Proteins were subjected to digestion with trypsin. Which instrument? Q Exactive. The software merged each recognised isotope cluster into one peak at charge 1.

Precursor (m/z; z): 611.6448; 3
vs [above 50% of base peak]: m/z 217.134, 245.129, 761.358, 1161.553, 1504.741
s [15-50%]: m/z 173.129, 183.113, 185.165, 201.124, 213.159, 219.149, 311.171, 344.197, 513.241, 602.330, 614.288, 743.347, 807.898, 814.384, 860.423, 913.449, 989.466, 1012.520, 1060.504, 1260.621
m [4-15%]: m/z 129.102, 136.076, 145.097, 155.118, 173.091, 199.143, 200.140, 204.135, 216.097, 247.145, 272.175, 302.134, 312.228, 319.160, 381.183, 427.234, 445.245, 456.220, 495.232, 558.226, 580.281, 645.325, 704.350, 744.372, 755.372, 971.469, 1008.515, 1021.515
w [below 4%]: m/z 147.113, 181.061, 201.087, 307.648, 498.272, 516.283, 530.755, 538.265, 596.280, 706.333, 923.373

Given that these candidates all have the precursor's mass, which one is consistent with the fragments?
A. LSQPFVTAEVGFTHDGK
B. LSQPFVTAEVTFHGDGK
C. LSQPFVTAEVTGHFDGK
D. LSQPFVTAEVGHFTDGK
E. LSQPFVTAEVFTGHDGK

Answer: E
Counting the matched b and y ions gives 16 for A, 16 for B, 15 for C, 15 for D and 19 for E.

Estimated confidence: very high
Peak assignments: y1-H2O at 129.102, int TA-CO at 145.097, y1 at 147.113, int TA at 173.091, a2 at 173.129, b2-H2O at 183.113, int AE at 201.087, b2 at 201.124, y2 at 204.135, int SQ at 216.097, int PF-CO at 217.134, int FV-CO at 219.149, int PF at 245.129, int FV at 247.145, y3-NH3 at 302.134, y6^2 at 307.648, b3-H2O at 311.171, y3 at 319.160, int PFV at 344.197, y7^2 at 381.183, int PFVT at 445.245, y4 at 456.220, y9^2 at 495.232, y5 at 513.241, int PFVTA at 516.283, y10^2 at 530.755, y6-H2O at 596.280, y6 at 614.288, int PFVTAE at 645.325, y13^2 at 704.350, y7-H2O at 743.347, y7 at 761.358, y15-H2O^2 at 807.898, y8 at 860.423, y9 at 989.466, y10 at 1060.504, y11 at 1161.553, y12 at 1260.621, y14 at 1504.741